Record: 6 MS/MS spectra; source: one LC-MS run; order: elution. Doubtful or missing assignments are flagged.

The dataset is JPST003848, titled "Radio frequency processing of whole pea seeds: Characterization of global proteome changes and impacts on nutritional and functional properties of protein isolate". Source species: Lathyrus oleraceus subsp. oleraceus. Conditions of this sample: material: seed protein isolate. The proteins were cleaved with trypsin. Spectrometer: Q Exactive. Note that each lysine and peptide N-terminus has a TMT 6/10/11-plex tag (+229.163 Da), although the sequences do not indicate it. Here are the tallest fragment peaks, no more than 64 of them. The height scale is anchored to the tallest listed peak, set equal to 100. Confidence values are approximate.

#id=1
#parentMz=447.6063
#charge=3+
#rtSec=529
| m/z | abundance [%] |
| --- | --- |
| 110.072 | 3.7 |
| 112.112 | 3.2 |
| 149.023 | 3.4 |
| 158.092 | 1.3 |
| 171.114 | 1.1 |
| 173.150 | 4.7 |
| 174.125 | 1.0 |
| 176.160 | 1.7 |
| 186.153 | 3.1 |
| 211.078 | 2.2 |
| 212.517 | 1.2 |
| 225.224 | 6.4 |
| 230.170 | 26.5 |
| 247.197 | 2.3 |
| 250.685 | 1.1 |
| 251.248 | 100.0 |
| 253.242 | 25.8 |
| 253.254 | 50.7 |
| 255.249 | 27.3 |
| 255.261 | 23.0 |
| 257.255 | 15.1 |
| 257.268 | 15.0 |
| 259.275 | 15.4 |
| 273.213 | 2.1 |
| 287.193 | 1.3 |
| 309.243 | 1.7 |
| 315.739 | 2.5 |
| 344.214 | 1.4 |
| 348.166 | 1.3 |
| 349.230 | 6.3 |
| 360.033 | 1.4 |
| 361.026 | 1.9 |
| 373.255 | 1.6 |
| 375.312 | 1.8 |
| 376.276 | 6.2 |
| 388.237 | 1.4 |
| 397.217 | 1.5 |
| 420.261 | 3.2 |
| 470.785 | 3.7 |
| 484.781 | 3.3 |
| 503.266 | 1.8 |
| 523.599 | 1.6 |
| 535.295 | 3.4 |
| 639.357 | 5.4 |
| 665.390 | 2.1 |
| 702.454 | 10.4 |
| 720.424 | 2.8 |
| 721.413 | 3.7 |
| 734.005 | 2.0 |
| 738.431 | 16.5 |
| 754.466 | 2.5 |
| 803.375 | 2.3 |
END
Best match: KDHEVVR - very weak
Assigned peaks:
230.17,tag ion
702.45,b(2)
639.36,y(5)
110.07,imm(H)
484.78,b(4)(2+)
420.26,b(3)(2+)
373.26,y(3)
158.09,y(1)-NH3

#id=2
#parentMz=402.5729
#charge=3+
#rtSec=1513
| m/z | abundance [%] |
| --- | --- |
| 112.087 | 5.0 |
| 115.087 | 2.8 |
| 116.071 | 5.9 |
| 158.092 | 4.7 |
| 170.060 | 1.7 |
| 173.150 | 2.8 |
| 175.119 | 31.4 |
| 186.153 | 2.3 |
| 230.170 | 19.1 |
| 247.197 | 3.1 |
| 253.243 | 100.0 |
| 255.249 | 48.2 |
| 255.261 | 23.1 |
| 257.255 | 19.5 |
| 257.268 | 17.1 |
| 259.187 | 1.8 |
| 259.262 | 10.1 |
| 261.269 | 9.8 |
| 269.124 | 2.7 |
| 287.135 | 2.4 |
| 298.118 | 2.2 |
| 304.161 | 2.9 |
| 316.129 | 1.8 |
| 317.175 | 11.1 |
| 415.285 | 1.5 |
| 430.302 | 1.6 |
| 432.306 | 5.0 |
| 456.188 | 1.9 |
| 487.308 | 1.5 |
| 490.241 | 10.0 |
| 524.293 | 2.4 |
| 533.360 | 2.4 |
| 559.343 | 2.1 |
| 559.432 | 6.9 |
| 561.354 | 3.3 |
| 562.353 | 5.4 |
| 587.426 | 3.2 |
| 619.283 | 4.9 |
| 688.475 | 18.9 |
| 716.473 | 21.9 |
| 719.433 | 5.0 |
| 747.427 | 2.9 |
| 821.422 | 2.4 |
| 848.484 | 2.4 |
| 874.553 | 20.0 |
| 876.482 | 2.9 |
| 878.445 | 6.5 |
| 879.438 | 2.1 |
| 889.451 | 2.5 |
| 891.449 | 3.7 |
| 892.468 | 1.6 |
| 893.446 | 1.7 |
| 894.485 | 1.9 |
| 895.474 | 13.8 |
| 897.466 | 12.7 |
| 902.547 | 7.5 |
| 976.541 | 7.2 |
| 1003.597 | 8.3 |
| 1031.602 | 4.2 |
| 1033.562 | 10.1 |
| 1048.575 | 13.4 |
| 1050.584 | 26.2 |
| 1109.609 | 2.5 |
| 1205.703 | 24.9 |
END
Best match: unassigned

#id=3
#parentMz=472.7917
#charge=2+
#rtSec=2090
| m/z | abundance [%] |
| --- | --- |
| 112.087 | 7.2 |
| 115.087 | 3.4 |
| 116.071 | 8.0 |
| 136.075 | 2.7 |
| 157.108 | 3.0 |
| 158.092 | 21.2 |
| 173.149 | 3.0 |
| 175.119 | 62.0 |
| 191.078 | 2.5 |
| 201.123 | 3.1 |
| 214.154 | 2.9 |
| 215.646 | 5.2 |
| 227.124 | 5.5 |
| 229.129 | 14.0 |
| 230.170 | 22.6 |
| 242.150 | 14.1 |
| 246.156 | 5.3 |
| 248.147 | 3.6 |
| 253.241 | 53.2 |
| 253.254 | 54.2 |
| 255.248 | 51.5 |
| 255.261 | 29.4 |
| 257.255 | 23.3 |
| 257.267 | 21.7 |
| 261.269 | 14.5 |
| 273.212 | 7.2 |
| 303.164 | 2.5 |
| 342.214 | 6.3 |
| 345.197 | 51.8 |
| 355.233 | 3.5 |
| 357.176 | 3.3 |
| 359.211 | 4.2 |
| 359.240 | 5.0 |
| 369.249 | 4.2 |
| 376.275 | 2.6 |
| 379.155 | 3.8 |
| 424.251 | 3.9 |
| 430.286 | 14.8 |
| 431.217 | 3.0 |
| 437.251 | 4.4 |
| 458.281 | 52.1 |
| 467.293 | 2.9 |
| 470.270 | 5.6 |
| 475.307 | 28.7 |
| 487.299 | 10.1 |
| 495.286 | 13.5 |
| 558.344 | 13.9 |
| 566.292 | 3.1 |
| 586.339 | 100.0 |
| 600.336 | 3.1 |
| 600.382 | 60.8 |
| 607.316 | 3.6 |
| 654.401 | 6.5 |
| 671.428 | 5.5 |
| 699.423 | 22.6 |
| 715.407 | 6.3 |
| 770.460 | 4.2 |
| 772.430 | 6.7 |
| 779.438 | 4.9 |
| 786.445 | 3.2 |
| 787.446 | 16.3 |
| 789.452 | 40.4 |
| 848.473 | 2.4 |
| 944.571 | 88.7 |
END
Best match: DVAAIAR - moderate
Assigned peaks:
586.34,b(4)
944.57,p
175.12,y(1)
600.38,y(6)
345.20,b(1)
699.42,b(5)
230.17,tag ion
158.09,y(1)-NH3
242.15,internal VAA
229.13,y(2)-NH3
558.34,a(4)
112.09,imm(R-NH3)
342.21,y(3)-NH3
671.43,a(5)
246.16,y(2)
359.24,y(3)
770.46,b(6)
355.23,internal VAAI
157.11,y(1)-H2O
Likely interfering peptide: HGAIGGGIGSTGQEYVR [z=4] - b(2) 424.25, y(3) 437.25, b(3) 495.29, y(4) 566.29, b(7) 779.44

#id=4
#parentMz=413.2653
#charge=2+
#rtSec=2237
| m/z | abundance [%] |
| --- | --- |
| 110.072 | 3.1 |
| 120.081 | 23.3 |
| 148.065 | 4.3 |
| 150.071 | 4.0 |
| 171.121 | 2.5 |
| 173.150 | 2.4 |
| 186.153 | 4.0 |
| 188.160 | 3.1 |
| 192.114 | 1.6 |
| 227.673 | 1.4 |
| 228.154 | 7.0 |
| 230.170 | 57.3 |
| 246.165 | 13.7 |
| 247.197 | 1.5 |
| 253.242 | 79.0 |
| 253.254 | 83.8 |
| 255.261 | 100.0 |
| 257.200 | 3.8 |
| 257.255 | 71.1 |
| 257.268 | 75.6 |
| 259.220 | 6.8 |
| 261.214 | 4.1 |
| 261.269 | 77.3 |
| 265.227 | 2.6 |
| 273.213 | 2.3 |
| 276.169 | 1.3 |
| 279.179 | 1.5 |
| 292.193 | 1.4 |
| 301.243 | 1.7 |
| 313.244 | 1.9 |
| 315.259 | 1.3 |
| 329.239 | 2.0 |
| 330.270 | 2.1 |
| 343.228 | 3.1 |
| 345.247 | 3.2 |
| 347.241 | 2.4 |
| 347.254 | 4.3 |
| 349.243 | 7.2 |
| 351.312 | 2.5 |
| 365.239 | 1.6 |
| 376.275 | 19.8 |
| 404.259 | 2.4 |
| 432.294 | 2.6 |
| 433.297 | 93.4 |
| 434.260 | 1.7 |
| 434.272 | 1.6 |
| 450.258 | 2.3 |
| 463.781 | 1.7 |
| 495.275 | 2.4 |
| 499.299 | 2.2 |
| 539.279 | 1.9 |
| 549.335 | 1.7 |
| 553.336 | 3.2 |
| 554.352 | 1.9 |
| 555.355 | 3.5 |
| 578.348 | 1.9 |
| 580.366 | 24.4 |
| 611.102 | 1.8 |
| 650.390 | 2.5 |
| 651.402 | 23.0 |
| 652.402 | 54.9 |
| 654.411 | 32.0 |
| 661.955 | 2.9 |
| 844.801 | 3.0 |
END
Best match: unidentified

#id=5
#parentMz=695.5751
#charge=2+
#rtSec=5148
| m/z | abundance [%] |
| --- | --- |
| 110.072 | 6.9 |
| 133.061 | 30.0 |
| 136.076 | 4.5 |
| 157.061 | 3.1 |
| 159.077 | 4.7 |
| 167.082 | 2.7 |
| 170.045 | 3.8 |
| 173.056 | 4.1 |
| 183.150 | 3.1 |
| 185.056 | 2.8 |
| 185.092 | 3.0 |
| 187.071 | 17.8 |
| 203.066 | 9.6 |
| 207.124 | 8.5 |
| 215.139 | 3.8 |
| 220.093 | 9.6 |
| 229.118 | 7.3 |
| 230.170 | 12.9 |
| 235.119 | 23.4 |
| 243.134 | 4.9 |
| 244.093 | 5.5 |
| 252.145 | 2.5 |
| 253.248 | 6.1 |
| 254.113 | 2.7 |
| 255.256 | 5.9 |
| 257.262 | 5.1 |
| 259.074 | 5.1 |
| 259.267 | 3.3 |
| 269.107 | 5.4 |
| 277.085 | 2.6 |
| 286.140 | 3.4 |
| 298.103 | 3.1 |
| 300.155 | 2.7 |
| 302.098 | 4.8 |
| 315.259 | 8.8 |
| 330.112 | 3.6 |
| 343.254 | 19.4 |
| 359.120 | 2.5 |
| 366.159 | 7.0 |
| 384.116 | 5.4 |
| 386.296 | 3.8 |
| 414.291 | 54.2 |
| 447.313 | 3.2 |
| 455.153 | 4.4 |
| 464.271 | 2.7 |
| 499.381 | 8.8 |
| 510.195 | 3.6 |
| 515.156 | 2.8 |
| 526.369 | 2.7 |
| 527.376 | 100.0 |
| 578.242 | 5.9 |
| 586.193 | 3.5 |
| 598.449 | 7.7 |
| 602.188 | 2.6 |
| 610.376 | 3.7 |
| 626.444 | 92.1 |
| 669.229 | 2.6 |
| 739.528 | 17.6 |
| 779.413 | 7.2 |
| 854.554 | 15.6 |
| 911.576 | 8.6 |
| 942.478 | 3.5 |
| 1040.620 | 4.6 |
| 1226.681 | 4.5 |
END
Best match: not identified

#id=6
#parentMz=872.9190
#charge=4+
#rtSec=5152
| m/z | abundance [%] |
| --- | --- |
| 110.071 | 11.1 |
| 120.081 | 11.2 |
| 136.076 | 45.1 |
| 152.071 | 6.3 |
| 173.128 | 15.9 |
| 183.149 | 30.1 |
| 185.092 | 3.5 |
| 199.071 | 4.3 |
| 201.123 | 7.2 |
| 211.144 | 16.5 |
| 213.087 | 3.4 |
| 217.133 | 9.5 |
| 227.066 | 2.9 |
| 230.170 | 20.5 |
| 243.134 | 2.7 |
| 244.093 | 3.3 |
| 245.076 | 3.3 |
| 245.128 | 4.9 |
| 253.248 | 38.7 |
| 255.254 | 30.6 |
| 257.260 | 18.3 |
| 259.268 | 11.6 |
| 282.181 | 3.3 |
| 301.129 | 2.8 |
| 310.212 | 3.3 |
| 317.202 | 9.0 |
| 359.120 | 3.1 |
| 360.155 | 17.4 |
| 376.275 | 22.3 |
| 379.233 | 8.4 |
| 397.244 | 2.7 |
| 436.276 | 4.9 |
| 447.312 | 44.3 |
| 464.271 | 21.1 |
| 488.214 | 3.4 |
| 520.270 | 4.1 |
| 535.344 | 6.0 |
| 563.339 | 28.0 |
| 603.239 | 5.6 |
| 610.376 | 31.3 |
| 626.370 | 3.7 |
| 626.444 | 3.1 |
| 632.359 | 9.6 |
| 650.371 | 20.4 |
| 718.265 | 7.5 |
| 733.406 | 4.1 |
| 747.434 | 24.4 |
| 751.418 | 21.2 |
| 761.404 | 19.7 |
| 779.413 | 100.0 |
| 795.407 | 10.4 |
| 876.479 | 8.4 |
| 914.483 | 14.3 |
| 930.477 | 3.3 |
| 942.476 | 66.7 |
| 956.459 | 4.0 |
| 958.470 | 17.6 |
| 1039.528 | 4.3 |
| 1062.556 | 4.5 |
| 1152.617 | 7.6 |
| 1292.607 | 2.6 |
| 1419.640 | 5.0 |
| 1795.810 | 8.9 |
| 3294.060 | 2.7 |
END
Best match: unidentified